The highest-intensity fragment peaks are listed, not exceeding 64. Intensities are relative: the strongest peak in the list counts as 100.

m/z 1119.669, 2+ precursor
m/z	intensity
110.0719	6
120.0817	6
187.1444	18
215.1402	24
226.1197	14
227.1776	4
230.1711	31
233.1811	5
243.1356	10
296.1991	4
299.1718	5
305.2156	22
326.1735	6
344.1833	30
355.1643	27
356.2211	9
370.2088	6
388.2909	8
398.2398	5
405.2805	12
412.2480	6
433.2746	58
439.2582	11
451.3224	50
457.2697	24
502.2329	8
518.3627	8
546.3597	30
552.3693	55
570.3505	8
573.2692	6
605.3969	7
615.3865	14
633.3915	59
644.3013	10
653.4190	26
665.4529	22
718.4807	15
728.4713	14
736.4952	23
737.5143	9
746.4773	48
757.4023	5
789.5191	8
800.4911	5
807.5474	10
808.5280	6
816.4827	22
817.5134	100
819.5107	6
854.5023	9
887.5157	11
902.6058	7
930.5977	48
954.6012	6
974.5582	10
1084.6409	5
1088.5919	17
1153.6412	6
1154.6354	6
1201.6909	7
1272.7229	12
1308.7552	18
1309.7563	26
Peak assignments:
451.3224  y1 +K(tmtpro)
552.3693  y2 +T
665.4529  y3 +L
736.4952  y4 +A
954.6012  y6 +FA
1308.7552  y9 +PQE
433.2746  b1 +(tmtpro)-Q
546.3597  b2 +L
633.3915  b3 +S
746.4773  b4 +I
817.5134  b5 +A
930.5977  b6 +L
718.4807  y4-H2O
789.5191  y5-H2O
615.3865  b3-H2O
728.4713  b4-H2O
800.4911  b5-NH3
405.2805  a1
518.3627  a2
605.3969  a3
902.6058  a6
187.1444  internal LT-CO
215.1402  internal LT
226.1197  internal PQ
355.1643  internal PQE
502.2329  internal PQEF
573.2692  internal PQEFA
120.0817  immonium F
305.2156  intact tag
1309.7563  y9 M+1
Putative peptide: (tmtpro)-QLSIALPQEFAALTK(tmtpro) - 90%
Elemental formula: C91[13C]14H174N20[15N]4O28
Monoisotopic mass: 2237.3280 Da
Explained intensity: 68%
Bond coverage: 11 of 14
Protein match: Liprin-alpha-3 (Ppfia3, P60469)
Organism: Mus musculus
Neutral mass: 2237.323 Da

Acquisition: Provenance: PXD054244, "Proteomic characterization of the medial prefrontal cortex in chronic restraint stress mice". In terms of species, the sample is from Mus musculus. Sample details: material: medial prefrontal cortex. The sample was digested using trypsin. Instrument used: Orbitrap Fusion Lumos.